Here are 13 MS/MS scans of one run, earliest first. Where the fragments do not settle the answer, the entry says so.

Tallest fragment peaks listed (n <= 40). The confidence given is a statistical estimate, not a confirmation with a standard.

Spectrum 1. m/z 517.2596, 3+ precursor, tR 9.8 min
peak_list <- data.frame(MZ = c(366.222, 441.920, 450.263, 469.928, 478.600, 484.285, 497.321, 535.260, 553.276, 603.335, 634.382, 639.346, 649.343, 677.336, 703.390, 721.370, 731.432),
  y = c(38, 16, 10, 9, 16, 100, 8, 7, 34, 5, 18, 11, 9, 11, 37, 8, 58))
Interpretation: ERPTS[+79.9663]PAPHRPPK
Confidence: leaning, 65%
Next best: ERPT[+79.9663]SPAPHRPPK (doubtful, 20%)
Same sequence; the site is what is uncertain.
Interpreted peaks (top candidate): 366.222 (y6++); 450.263 (y8++); 497.321 (y4); 553.276 (b5-H3PO4); 634.382 (y5); 721.370 (b7-H3PO4); 731.432 (y6)

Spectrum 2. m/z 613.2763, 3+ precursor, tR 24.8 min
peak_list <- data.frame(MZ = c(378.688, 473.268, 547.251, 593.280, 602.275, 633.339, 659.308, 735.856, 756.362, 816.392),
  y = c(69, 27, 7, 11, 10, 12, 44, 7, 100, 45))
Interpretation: TPAPPEPGS[+79.9663]PAPGEGPSGR
Confidence: doubtful, 30%
Next best: T[+79.9663]PAPPEPGSPAPGEGPSGR (doubtful, 30%)
Same sequence; the site is what is uncertain.
Interpreted peaks (top candidate): 378.688 (y8++); 659.308 (y7); 735.856 (y16-H3PO4++); 756.362 (y8); 816.392 (b9-H3PO4)

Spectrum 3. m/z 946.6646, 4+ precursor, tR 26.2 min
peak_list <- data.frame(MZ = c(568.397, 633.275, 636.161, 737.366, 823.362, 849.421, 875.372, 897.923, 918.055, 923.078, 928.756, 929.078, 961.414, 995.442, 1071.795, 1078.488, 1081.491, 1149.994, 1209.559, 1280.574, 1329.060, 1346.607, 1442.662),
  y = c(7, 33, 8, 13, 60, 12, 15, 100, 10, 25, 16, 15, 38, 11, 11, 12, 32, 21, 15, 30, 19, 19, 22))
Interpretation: VGVEASEETPQTSSSSARPGT[+79.9663]PSDHQSQEASQFER
Confidence: doubtful, 15%
Next best: VGVEASEET[+79.9663]PQTSSSSARPGTPSDHQSQEASQFER (doubtful, 10%); VGVEASEETPQTSS[+79.9663]SSARPGTPSDHQSQEASQFER (doubtful, 5%); VGVEASEETPQTSSS[+79.9663]SARPGTPSDHQSQEASQFER (doubtful, 5%)
Same sequence; the site is what is uncertain.
Interpreted peaks (top candidate): 737.366 (y6); 823.362 (y14++); 929.078 (y25+++); 961.414 (y26+++); 1081.491 (y9); 1209.559 (y10); 1329.060 (y24++); 1346.607 (y11)

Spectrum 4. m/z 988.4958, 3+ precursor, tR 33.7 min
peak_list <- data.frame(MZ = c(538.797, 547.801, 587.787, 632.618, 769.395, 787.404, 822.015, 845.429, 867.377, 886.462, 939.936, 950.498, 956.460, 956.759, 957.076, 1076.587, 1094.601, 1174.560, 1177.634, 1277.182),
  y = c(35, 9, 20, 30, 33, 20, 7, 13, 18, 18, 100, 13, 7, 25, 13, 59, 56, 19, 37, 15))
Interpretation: VSKPSQLQAHTPASQQT[+79.9663]PPLPPYASPR
Confidence: tentative, 40%
Next best: VSKPSQLQAHTPAS[+79.9663]QQTPPLPPYASPR (doubtful, 10%)
Same sequence; the site is what is uncertain.
Interpreted peaks (top candidate): 538.797 (b10++); 547.801 (y10++); 769.395 (y7-H2O); 787.404 (y7); 886.462 (b17-H3PO4++); 1076.587 (b10); 1094.601 (y10); 1177.634 (b11)

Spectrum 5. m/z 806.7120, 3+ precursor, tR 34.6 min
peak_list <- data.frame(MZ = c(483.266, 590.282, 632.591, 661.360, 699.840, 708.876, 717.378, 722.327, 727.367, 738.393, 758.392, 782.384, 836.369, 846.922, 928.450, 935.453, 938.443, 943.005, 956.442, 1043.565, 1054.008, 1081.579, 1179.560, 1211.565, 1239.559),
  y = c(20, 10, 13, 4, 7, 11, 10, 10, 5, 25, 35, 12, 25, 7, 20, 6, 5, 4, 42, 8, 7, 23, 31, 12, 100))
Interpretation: RASPAPSDSSPGEPFVGGPVSS[+79.9663]PR
Confidence: leaning, 70%
Next best: RASPAPSDSSPGEPFVGGPVS[+79.9663]SPR (doubtful, 20%)
Same sequence; the site is what is uncertain.
Interpreted peaks (top candidate): 483.266 (b5); 590.282 (y11++); 722.327 (y6); 738.393 (y8-H3PO4); 782.384 (b8); 836.369 (y8); 928.450 (a10); 935.453 (y9); 938.443 (b10-H2O); 956.442 (b10); 1081.579 (y11-H3PO4); 1179.560 (y11); 1211.565 (a13); 1239.559 (b13)

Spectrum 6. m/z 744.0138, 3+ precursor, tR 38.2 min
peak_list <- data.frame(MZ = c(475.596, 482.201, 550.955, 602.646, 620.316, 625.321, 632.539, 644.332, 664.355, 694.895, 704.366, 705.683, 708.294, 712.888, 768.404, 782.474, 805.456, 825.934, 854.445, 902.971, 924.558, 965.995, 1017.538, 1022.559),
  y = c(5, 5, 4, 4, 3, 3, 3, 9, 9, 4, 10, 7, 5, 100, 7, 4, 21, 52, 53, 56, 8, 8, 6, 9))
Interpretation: GGSGS[+79.9663]PGPEPPGRPDGPSLLYR
Confidence: fairly confident, 85%
Interpreted peaks: 482.201 (b7-H3PO4); 620.316 (internal-PPGRPD); 664.355 (y12++); 704.366 (y13-NH3++); 708.294 (b9-H3PO4); 712.888 (y13++); 768.404 (y14-H2O++); 805.456 (y7); 825.934 (y15++); 854.445 (y16++); 902.971 (y17++); 965.995 (y19-H3PO4++); 1017.538 (y9)

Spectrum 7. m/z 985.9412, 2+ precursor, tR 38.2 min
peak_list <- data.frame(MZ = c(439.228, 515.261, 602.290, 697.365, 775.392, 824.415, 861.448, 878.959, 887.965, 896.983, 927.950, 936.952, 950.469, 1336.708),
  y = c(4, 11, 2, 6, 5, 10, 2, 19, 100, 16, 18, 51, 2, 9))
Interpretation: KPSGS[+79.9663]PDLWKLS[+79.9663]PDQR
Confidence: leaning, 70%
Next best: KPS[+79.9663]GSPDLWKLS[+79.9663]PDQR (doubtful, 15%)
Same sequence; the site is what is uncertain.
Interpreted peaks (top candidate): 439.228 (b5-H3PO4); 515.261 (y4); 697.365 (y6-H3PO4); 936.952 (precursor-H3PO4++); 950.469 (b9-H3PO4); 1336.708 (y11-H3PO4)

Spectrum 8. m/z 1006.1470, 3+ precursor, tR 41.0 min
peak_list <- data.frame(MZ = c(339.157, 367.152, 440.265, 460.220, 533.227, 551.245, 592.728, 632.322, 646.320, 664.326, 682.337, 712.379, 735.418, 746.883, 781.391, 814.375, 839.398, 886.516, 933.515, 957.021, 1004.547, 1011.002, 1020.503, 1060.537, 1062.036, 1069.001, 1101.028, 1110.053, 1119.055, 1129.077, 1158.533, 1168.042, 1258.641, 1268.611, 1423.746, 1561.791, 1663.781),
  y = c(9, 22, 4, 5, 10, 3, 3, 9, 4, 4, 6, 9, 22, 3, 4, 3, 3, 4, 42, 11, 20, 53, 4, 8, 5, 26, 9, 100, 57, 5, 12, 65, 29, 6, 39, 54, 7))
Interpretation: EPSAPSIPTPAYQSS[+79.9663]PAGGHAPTPPTPAPR
Confidence: fairly confident, 85%
Interpreted peaks: 440.265 (y4); 460.220 (internal-PAYQ); 551.245 (b6-H2O); 664.326 (b7-H2O); 682.337 (b7); 712.379 (y15++); 735.418 (y7); 746.883 (y16-H3PO4++); 839.398 (y17++); 933.515 (y9); 1004.547 (y10); 1069.001 (y21++); 1119.055 (y23-H3PO4++); 1168.042 (y23++); 1423.746 (y15); 1663.781 (b17-H3PO4)

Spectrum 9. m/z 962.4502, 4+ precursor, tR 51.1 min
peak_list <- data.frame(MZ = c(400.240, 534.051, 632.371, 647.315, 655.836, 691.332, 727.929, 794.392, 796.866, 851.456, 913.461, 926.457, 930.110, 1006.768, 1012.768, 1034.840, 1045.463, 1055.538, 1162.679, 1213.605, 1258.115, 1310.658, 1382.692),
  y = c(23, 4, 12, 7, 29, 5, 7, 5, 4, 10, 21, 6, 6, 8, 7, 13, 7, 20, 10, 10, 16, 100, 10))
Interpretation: AAFGTQAPDPGSTES[+79.9663]LQEKPMEIAPSAGFGGSLHPGAR
Confidence: doubtful, 25%
Next best: AAFGTQAPDPGS[+79.9663]TESLQEKPMEIAPSAGFGGSLHPGAR (doubtful, 20%); AAFGTQAPDPGST[+79.9663]ESLQEKPMEIAPSAGFGGSLHPGAR (doubtful, 15%)
Same sequence; the site is what is uncertain.
Interpreted peaks (top candidate): 647.315 (b7); 655.836 (y14++); 851.456 (y9); 926.457 (y19++); 1055.538 (y11); 1213.605 (y13); 1310.658 (y14)

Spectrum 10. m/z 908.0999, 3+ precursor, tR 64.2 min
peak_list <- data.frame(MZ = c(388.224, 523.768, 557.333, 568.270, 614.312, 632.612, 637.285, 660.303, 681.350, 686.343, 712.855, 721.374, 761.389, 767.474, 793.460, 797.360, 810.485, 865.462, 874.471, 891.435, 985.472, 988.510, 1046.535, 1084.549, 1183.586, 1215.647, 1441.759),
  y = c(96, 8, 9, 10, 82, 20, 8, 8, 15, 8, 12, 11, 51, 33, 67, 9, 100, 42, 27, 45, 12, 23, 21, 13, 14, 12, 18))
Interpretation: VVGS[+79.9663]MPTAGSAGSVPENLNLFPEPGSK
Confidence: doubtful, 30%
Next best: VVGSMPTAGSAGS[+79.9663]VPENLNLFPEPGSK (doubtful, 20%); VVGSMPTAGS[+79.9663]AGSVPENLNLFPEPGSK (doubtful, 20%); VVGSMPT[+79.9663]AGSAGSVPENLNLFPEPGSK (doubtful, 15%)
Same sequence; the site is what is uncertain.
Interpreted peaks (top candidate): 388.224 (y4); 614.312 (y6); 712.855 (y13-NH3++); 721.374 (y13++); 761.389 (y7); 874.471 (y8); 988.510 (y9); 1183.586 (b14-H3PO4); 1215.647 (y11); 1441.759 (y13)

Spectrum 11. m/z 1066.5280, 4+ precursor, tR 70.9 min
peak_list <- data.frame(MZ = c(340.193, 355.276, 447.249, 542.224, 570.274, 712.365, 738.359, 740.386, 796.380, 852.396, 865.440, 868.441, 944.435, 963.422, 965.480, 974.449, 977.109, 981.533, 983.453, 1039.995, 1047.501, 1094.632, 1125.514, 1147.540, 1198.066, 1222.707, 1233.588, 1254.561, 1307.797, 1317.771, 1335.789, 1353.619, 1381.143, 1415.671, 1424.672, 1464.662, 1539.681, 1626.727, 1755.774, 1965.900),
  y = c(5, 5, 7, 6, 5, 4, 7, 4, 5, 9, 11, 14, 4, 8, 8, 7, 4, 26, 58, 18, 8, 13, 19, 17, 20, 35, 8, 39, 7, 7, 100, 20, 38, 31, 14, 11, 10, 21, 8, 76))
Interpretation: KIIPTLEEGLQLPS[+79.9663]PTATSQLPLESDAVEC[+57.0215]LNYQHYK
Confidence: fairly confident, 90%
Next best: KIIPTLEEGLQLPSPT[+79.9663]ATSQLPLESDAVEC[+57.0215]LNYQHYK (doubtful, 10%)
Same sequence; the site is what is uncertain.
Interpreted peaks (top candidate): 355.276 (b3); 570.274 (internal-PTLEE); 738.359 (y5); 852.396 (y6); 944.435 (y24+++); 965.480 (y7); 974.449 (y16-H2O++); 983.453 (y16++); 1039.995 (y17++); 1094.632 (b10); 1125.514 (y8); 1147.540 (y19++); 1198.066 (y20++); 1222.707 (b11); 1233.588 (y21++); 1254.561 (y9); 1307.797 (a12); 1317.771 (b12-H2O); 1335.789 (b12); 1353.619 (y10); 1415.671 (y25-H3PO4++); 1424.672 (y11); 1464.662 (y25++); 1539.681 (y12); 1626.727 (y13); 1755.774 (y14); 1965.900 (y16)

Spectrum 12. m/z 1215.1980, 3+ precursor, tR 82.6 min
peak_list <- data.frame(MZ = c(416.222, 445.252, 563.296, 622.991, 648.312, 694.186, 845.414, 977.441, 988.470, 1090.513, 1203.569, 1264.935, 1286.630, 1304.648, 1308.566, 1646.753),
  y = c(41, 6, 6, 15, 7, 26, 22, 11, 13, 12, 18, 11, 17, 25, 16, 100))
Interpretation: ADPNHLVDDLLTPC[+57.0215]S[+79.9663]PGDPGAIEMTWMDVPGDK
Confidence: tentative, 55%
Interpreted peaks: 416.222 (y4); 648.312 (b6); 977.441 (b9); 1090.513 (b10); 1286.630 (b12-H2O); 1304.648 (b12); 1308.566 (y11); 1646.753 (y15)

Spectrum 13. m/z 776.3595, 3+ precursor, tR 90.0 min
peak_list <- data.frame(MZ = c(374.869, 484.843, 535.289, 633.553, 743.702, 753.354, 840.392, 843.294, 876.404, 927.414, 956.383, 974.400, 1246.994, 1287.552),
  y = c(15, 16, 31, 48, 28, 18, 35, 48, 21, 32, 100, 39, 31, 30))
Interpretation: [+42.0106]-VSHGSS[+79.9663]PSLLEALSSDFLAC[+57.0215]K
Confidence: leaning, 65%
Next best: [+42.0106]-VSHGS[+79.9663]SPSLLEALSSDFLAC[+57.0215]K (doubtful, 15%); [+42.0106]-VS[+79.9663]HGSSPSLLEALSSDFLAC[+57.0215]K (doubtful, 10%)
Same sequence; the site is what is uncertain.
Interpreted peaks (top candidate): 743.702 (precursor-H3PO4+++); 753.354 (y6); 840.392 (y7); 843.294 (b8-H2O); 876.404 (b9-H3PO4); 927.414 (y8); 956.383 (b9-H2O); 974.400 (b9); 1287.552 (b12)

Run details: Derived from Homo sapiens. Sample details: strain: MV4-11; material: acute myeloid leukaemia cell line cells; health: acute myeloid leukaemia; treatment: cytarabine; dose: 2 µM; time: 2 h; extract: phosphopeptide enrichment (TiO2). Enzymatic digestion was performed using trypsin. The spectra were recorded on Q Exactive.